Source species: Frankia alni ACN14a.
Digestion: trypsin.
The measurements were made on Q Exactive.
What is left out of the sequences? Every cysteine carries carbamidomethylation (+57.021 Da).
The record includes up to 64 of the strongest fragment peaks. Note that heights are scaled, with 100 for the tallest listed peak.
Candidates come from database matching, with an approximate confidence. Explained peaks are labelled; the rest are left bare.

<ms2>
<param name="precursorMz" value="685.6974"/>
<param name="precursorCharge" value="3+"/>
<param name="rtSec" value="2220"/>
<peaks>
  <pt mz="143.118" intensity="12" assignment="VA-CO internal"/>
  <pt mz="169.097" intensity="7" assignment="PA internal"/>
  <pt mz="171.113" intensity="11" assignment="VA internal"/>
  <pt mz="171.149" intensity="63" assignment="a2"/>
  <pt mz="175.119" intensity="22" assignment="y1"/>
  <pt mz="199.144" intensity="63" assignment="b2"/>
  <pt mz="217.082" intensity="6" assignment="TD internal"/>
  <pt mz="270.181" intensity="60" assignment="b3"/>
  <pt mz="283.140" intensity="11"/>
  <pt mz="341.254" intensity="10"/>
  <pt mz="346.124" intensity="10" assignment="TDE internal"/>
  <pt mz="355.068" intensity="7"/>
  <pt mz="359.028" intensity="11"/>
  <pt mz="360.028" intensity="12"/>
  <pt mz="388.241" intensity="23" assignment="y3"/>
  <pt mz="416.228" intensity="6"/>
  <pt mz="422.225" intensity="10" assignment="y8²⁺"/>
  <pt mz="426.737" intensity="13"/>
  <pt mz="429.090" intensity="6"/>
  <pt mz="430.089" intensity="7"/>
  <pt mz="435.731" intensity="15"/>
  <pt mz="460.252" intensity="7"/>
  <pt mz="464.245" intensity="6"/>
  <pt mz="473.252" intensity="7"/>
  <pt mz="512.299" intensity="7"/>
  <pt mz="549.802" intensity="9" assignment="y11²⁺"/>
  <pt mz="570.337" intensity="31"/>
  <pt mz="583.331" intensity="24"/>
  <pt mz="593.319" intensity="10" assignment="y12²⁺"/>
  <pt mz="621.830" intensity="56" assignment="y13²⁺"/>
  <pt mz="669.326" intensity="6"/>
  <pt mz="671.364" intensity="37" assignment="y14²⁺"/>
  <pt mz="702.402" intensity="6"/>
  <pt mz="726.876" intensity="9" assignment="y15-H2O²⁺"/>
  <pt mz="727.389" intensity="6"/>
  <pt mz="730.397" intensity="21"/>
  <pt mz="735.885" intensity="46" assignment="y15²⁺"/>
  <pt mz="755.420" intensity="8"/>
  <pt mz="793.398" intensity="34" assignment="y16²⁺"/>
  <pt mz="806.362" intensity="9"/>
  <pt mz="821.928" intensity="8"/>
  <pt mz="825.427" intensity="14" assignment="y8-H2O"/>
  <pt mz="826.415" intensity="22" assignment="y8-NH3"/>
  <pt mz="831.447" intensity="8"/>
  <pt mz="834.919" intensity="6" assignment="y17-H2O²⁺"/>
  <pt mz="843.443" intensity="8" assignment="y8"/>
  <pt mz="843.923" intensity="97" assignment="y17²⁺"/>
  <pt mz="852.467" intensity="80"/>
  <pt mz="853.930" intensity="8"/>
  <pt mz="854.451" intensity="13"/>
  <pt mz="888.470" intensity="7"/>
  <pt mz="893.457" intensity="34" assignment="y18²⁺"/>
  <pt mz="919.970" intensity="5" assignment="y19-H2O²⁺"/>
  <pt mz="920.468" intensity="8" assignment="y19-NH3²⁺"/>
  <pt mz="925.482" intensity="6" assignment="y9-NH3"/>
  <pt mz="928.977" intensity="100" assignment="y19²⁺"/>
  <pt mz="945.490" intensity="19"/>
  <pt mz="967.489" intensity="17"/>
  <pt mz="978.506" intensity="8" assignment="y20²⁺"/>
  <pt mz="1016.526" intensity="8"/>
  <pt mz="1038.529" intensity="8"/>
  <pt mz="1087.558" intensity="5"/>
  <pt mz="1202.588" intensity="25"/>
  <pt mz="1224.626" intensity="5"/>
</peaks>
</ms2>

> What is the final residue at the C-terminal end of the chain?
R (arginine).

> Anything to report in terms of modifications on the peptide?
No modification to report.

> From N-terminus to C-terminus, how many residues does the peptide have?
Peptide length = 21 residues.

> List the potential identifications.
* VVAVTDEVGSGVVPATADGRR, 99%

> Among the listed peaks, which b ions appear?
b2 and b3.

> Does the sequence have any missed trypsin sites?
Yes: after R20 (1 in all).

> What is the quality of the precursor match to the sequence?
The theoretical m/z is 685.6992, which gives an error of -2.6 ppm.

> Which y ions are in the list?
y1, y3, y8, y11, y12, y13, y14, y15, y16, y17, y18, y19 and y20.